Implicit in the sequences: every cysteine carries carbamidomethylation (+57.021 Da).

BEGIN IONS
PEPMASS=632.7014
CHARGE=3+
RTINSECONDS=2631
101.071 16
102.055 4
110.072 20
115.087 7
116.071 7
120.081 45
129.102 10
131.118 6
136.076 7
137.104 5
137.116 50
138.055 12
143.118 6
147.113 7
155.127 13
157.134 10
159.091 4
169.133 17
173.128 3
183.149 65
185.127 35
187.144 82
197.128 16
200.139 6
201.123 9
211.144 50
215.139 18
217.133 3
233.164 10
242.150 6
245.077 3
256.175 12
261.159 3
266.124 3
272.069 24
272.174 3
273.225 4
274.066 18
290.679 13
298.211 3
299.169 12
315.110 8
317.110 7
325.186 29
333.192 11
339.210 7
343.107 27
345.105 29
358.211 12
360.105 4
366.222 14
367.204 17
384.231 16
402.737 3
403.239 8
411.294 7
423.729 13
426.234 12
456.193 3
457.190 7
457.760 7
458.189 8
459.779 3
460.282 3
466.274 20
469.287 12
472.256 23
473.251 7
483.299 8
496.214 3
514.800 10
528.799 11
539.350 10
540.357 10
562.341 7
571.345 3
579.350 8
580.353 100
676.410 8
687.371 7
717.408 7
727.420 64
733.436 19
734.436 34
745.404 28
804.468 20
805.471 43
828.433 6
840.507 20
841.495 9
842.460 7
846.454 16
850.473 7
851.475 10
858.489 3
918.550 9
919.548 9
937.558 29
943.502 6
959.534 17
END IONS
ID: TLK[+8.0142]K[+8.0142]DEDIPLFPVQTK[+8.0142]
Conf.: near certain
PTMs: a heavy SILAC label on K3, a heavy SILAC label on K4 and a heavy SILAC label on K16; Chemical formula: C68[13C]18H142N14[15N]6O26; Calculated monoisotopic mass: 1895.0830 Da; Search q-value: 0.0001; Protein: ATP-dependent RNA helicase DDX24 (DDX24, Q9GZR7); Measured neutral mass: 1895.082 Da
Fragment annotation: Imm-Q 101.07, Imm-E 102.06, Imm-F 120.08, y1-H2O 137.12, y1 155.13, a2 187.14, b2-H2O 197.13, b2 215.14, y4++ 242.15, y2 256.18, y5++ 290.68, int. PVQ 325.19, int. PLF 358.21, int. DED 360.11, b6++ 366.22, y3-NH3 367.20, y3 384.23, b7++ 423.73, int. PVQT 426.23, y8-H2O++ 460.28, y4-NH3 466.27, y8++ 469.29, int. FPVQ 472.26, y4 483.30, int. K[+8.0142]DED 496.21, b9++ 528.80, y5-H2O 562.34, y5 580.35, y6 727.42, b7-H2O 828.43, y7 840.51, y14++ 841.50, b7 846.45, y8-H2O 919.55, y8 937.56, b8 959.53

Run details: The sample was prepared from Homo sapiens. The sample: strain: HEK293T; material: nuclear extract pull-down; extract: mononucleosome pull-down, in-gel digest; bait: H2AK119ub1 mononucleosome and unmodified H2A mononucleosome mixed. Protein cleavage by trypsin. The spectra come from Q Exactive, and fragmentation was by HCD.